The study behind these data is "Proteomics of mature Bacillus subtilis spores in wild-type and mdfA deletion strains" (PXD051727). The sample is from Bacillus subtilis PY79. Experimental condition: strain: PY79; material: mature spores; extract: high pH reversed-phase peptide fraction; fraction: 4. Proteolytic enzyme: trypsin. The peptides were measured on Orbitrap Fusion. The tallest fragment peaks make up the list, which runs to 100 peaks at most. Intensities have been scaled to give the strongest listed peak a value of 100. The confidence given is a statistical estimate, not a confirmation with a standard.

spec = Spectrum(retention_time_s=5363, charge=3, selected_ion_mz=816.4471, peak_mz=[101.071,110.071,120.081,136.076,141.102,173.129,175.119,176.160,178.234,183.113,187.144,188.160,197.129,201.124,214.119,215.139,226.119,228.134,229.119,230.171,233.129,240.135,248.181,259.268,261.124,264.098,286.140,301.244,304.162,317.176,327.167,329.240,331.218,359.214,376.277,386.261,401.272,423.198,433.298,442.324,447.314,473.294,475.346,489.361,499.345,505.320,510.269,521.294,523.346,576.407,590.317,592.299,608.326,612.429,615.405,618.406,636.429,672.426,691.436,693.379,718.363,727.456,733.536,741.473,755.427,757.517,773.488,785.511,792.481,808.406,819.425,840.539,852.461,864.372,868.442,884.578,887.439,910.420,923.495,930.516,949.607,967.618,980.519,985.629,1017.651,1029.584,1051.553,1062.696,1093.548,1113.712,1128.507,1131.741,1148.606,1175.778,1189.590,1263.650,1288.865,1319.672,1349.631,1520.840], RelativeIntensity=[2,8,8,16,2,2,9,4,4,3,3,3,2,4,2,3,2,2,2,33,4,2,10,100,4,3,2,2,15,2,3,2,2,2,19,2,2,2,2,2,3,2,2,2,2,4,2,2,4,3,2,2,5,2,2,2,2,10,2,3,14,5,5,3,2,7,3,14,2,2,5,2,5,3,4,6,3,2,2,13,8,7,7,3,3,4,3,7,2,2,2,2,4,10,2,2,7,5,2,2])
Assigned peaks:
ion	m/z
y1+	175.12
y4+	510.27
y8+	852.46
y9+	923.50
y10+	980.52
y11+	1051.55
y12+	1148.61
y15+	1319.67
b1+	359.21
b4+	718.36
b6+	930.52
b7+	1029.58
a1+	331.22
imm. F	120.08
imm. Y	136.08
cleaved tag	230.17
Plausible peptides:
- (tmt)-EPFDVLVVGGGPAGASAAIYTAR, probability 0.90
Chemical formula: C108[13C]4H176N27[15N]O33
Calculated mass: 2446.3059 Da
Error: +5.5 ppm
Explained intensity: 24%
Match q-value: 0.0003
Protein: NADH dehydrogenase (ahpF, P42974)
Measured neutral mass: 2446.319 Da